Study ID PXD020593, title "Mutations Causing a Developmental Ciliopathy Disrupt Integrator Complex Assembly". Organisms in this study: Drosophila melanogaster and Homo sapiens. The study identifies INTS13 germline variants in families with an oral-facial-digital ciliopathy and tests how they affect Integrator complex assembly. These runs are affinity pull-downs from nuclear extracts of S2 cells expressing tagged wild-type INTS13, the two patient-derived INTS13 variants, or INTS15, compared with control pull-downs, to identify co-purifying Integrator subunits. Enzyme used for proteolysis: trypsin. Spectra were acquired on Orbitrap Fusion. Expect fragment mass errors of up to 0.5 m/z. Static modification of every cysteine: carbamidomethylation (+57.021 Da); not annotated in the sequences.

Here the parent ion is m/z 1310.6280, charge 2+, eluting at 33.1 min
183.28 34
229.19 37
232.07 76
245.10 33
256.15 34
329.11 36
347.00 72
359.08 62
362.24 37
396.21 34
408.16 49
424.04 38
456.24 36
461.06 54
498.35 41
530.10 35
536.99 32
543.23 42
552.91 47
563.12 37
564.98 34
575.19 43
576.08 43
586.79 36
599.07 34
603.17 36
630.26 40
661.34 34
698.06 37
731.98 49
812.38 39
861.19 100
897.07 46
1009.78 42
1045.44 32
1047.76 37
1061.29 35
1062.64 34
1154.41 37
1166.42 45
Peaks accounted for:
mz,ion
232.07,y2
245.10,b2
347.00,y3
359.08,b3
630.26,y6
Likeliest peptide: MLNSTSNFVVESSYSICAGLIDGR
Match probability: 0.90
Chemical formula: C111H178N30O39S2
Bond coverage: 5 of 23
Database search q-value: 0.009
Precursor neutral mass: 2619.241 Da
Order not shown by the fragments: M1-L2, S4-A18, G19-I21, G23-R24